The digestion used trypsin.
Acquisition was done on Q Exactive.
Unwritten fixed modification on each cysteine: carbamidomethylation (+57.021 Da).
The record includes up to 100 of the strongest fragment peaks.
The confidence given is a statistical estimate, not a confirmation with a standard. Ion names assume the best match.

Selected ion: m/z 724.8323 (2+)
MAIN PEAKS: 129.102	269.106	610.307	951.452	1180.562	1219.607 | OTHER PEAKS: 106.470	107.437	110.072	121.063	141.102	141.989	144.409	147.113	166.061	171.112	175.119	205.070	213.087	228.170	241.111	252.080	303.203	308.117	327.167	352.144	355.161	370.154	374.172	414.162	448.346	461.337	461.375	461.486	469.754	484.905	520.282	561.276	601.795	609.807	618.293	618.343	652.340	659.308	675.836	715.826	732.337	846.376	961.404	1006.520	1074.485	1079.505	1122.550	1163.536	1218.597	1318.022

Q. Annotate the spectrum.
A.
y1 +R 175.12
y5 652.34
y8 +PSD 951.45
y9 +Q 1079.51
y10 +T 1180.56
y11^2 +H 659.31
b2 +MH 269.11
b3 +T 370.15
y10-17 1163.54
b3-18 352.14
a2 241.11
precursor-18^2 715.83
internal TQP 327.17
immonium H 110.07

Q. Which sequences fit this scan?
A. MHTQPSDTFQTR, 99%

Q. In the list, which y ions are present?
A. y1, y5, y8, y9, y10 and y11.

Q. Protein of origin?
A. GTP:AMP phosphotransferase AK3, mitochondrial (AK4, A0A671VDT3), residues 213 to 224.

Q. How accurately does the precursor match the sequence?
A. A theoretical m/z of 724.8330 puts the error at -0.9 ppm.